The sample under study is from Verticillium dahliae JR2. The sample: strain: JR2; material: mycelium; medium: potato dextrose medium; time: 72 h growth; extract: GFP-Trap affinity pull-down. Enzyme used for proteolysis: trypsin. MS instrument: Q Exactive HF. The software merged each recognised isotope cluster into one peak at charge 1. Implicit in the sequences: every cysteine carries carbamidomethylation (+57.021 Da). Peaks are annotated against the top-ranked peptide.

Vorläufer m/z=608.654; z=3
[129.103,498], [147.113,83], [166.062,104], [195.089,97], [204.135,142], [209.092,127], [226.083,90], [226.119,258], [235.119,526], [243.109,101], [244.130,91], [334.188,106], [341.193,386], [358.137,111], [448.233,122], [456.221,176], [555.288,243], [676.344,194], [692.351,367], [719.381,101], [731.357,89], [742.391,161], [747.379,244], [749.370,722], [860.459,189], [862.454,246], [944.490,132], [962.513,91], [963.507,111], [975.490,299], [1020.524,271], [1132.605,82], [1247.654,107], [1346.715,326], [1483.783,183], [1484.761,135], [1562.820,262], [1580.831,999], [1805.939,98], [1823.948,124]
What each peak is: 147.113 [y1], 204.135 [y2], 341.193 [y3], 456.221 [y4], 555.288 [y5], 692.351 [y6], 749.370 [y7], 862.454 [y8], 963.507 [y9], 1020.524 [y10], 1247.654 [y12], 1346.715 [y13], 1580.831 [y15], 244.130 [b2], 962.513 [b9], 1132.605 [b11], 1483.783 [b14], 742.391 [b14++], 129.103 [y1-H2O], 731.357 [y7-H2O], 1562.820 [y15-H2O], 226.119 [b2-H2O], 944.490 [b9-H2O], 1823.948 [prec], 195.089 [GH internal], 235.119 [PH internal], 334.188 [PHV internal], 448.233 [PHVN internal]
Rank 1: DKPHVNIGTIGHVDHGK - 0.99
Share of listed intensity explained: 80%
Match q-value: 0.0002
Source protein: Elongation factor Tu (BJF96_g1463, A0A2J8D5X0)
Species: Verticillium dahliae
Observed mass: 1822.940 Da
Residues the ladder does not order: D1-K2, P3-H4, N6-I7